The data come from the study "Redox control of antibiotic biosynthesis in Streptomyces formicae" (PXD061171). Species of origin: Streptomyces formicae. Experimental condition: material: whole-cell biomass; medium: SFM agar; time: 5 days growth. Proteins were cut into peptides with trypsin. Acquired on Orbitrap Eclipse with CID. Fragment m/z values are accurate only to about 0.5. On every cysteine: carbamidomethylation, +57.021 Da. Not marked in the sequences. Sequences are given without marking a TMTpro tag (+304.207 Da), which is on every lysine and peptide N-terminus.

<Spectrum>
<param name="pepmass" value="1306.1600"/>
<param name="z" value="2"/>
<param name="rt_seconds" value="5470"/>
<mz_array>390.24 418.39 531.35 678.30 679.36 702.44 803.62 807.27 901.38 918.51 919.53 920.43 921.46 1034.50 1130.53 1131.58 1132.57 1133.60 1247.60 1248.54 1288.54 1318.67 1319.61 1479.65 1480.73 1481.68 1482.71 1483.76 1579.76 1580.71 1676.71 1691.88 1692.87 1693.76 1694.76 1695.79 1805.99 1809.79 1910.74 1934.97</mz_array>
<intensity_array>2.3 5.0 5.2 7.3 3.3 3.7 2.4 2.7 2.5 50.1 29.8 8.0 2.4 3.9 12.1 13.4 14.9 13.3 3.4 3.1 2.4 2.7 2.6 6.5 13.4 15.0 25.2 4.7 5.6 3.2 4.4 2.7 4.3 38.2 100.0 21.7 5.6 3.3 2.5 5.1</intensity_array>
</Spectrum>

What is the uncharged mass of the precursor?
First m/z − 1.00728, then × 2: 2610.305 Da.

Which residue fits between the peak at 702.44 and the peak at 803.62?
The match is threonine (T): gap 101.18, residue mass 101.05.

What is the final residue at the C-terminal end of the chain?
The residue is arginine (R).

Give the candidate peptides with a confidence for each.
1) IIGNTDPDYADVLLESAESER 99%

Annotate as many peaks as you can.
* 390.24 = a1
* 418.39 = b1
* 531.35 = b2
* 678.30 = y6
* 679.36 = y6 iso1
* 702.44 = b4
* 803.62 = b5
* 807.27 = y7
* 901.38 = b6-NH3
* 918.51 = b6
* 919.53 = b6 iso1
* 920.43 = y8
* 921.46 = y8 iso1
* 1130.53 = b8
* 1132.57 = y10
* 1133.60 = y10 iso1
* 1247.60 = y11
* 1248.54 = y11 iso1
* 1318.67 = y12
* 1319.61 = y12 iso1
* 1479.65 = b11
* 1481.68 = y13
* 1579.76 = y14-NH3
* 1580.71 = y14-NH3 iso1
* 1676.71 = y15-NH3
* 1691.88 = b13
* 1693.76 = y15

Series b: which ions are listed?
b1, b2, b4, b5, b6, b8, b11 and b13.

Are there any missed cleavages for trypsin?
It has none.

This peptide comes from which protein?
Putative cytochrome P450 hydroxylase (KY5_2597, A0A291Q7Z9), residues 179 to 199.